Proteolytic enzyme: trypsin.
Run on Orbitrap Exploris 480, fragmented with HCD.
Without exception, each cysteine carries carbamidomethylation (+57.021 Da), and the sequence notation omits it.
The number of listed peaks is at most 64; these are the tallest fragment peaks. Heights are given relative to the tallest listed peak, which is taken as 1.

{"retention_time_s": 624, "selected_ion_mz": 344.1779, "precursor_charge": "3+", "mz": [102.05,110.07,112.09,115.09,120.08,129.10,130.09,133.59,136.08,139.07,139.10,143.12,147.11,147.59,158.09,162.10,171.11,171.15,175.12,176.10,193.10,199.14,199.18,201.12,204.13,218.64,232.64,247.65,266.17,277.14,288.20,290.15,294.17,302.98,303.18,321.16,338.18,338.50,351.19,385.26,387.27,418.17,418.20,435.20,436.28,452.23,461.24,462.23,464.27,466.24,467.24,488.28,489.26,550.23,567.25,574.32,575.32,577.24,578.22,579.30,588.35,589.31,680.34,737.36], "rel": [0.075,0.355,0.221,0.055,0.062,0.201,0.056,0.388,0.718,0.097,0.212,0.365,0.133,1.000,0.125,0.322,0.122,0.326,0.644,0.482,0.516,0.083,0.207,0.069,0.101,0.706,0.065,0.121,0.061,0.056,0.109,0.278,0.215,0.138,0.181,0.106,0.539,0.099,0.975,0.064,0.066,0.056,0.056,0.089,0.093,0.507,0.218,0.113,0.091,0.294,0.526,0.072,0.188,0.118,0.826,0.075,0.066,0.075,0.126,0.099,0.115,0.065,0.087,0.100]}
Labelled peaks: 110.07 Imm-H, 112.09 Imm-R-NH3, 136.08 Imm-Y, 139.07 b2-NH3++, 143.12 internal GL-CO, 147.59 b2++, 158.09 y1-NH3, 171.11 internal GL, 175.12 y1, 176.10 b3++, 232.64 b4++, 266.17 a2, 277.14 b2-NH3, 290.15 b5++, 294.17 b2, 321.16 y2-NH3, 338.18 y2, 338.50 precursor-NH3+++, 351.19 b3, 435.20 y3-NH3, 436.28 a4, 452.23 y3, 464.27 b4, 550.23 y4-NH3, 567.25 y4, 579.30 b5, 680.34 y5, 737.36 y6
Ranked matches:
- RHGLDNYR 0.99
Theoretical neutral mass: 1029.5104 Da
Bonds covered: 6 of 7
Precursor neutral mass: 1029.512 Da
Order not shown by the fragments: R1-H2